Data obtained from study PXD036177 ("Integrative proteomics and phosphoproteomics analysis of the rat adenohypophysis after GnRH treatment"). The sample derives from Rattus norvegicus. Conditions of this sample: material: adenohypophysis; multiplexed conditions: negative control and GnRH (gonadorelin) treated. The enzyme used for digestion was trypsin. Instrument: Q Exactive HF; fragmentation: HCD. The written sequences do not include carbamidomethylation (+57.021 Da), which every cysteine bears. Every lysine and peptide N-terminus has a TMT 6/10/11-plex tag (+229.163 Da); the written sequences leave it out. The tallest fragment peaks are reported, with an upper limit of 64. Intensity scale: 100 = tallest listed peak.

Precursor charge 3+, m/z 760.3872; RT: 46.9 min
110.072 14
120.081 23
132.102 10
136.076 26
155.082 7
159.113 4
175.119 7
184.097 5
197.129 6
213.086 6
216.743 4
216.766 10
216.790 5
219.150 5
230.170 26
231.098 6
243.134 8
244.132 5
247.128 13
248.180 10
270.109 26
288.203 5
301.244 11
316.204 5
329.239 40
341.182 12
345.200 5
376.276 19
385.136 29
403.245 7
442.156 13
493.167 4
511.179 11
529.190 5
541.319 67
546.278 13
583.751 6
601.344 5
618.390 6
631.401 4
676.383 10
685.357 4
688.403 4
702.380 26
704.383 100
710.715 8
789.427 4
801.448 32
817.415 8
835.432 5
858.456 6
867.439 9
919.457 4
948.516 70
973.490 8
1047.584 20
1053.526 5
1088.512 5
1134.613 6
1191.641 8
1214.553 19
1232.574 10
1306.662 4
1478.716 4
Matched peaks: 704.383 -> b4, 948.516 -> y8, 541.319 -> b3, 329.239 -> b1, 385.136 -> internal-PGDD, 230.170 -> whole tag, 270.109 -> internal-PGD, 136.076 -> imm. Y, 702.380 -> y6, 120.081 -> imm. F, 1047.584 -> y9, 1214.553 -> b10-H2O, 546.278 -> y5, 442.156 -> internal-PGDDG, 301.244 -> a1, 1232.574 -> b10, 132.102 -> y1, 867.439 -> b14++, 973.490 -> b7, 243.134 -> y2-H2O, 1191.641 -> y11, 155.082 -> internal-PG, 403.245 -> internal-FVR, 213.086 -> internal-PD, 1134.613 -> y10, 858.456 -> b6, 231.098 -> internal-TE, 1088.512 -> b8, 529.190 -> internal-PGDDGS, 1478.716 -> b12, 685.357 -> y6-NH3, 1306.662 -> y12
Match: VPDYPGDDGSVFVRPSTEL
Confidence: secure, 99%
Other candidates: nothing close
Monoisotopic mass: 2278.1320 Da | Error: +3.4 ppm | Intensity explained: 71% | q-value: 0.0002 | Taxon: Rattus norvegicus | Observed mass: 2278.140 Da | Order not fixed by the main ion series: P2-D3, P5-G6, P15-E18